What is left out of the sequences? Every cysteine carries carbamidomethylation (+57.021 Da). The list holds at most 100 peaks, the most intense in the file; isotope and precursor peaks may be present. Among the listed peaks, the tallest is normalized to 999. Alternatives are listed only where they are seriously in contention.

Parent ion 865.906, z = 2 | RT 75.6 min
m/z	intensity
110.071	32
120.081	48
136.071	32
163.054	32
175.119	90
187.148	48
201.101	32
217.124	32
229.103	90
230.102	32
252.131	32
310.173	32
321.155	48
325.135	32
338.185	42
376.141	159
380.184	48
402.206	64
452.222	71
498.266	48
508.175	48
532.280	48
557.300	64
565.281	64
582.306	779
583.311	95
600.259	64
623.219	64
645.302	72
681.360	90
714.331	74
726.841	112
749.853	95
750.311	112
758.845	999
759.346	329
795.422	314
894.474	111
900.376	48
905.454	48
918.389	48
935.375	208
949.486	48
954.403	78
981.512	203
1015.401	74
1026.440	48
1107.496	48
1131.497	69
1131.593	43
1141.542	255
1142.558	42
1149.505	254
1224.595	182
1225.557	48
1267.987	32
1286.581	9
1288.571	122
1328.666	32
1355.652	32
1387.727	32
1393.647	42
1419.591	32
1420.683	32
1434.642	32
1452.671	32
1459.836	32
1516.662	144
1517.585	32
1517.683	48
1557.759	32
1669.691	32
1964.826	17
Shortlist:
1) TLPMM[Oxidation]CSVNVPFYR (98%)
Molecular formula: C76H119N19O21S3 | Cleavages seen: 10 of 13 | Neutral mass: 1729.797 Da | Order not fixed by the main ion series: T1-L2, P3-M4, P11-F12
Assignments: 758.845 (y12²⁺) | 582.306 (y4) | 759.346 (y12²⁺ M+1) | 795.422 (y6) | 1141.542 (y9) | 1149.505 (b10) | 981.512 (y8) | 1516.662 (y12) | 1288.571 (y10) | 750.311 (b6) | 726.841 (y12-CH4SO²⁺) | 894.474 (y7) | 583.311 (y4 M+1) | 175.119 (y1) | 681.360 (y5) | 1131.497 (b10-H2O) | 565.281 (y4-NH3) | 120.081 (F immonium) | 321.155 (y2-NH3) | 918.389 (b8-H2O) | 338.185 (y2) | 1393.647 (b12) | 1452.671 (y12-CH4SO)

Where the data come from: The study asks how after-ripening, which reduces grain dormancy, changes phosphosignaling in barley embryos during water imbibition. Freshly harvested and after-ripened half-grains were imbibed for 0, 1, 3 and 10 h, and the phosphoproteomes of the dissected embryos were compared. The sample: organism: Hordeum vulgare; strain: Golden Promise; material: embryo; extract: phosphopeptide enrichment (HAMMOC, titania). The protein sample was treated with trypsin for digestion. For these measurements the instrument was TripleTOF 5600.